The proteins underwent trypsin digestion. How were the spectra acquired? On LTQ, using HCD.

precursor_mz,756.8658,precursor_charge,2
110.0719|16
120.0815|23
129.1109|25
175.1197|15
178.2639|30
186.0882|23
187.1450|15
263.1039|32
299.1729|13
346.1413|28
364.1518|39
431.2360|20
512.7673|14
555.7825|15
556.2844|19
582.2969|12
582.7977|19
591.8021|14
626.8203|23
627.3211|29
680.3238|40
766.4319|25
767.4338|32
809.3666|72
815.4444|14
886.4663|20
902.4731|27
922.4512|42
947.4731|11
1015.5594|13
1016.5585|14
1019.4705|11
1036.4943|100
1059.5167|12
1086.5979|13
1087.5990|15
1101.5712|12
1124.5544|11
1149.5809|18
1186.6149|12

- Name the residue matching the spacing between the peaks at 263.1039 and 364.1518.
  Here the gap is 101.0479, a match for threonine (T) with its residue mass of 101.0477.

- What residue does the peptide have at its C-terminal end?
  Arginine, written R.

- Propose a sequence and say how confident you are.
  {"FDTINLESTETSR": "very strong"}

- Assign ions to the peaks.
  Imm-F	120.0815
y1	175.1197
b2	263.1039
b3-H2O	346.1413
b3	364.1518
y6	680.3238
y7	809.3666
y8	922.4512
y9-NH3	1019.4705
y9	1036.4943
y10	1149.5809

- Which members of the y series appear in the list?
  y1, y6, y7, y8, y9 and y10.

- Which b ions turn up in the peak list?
  b2 and b3.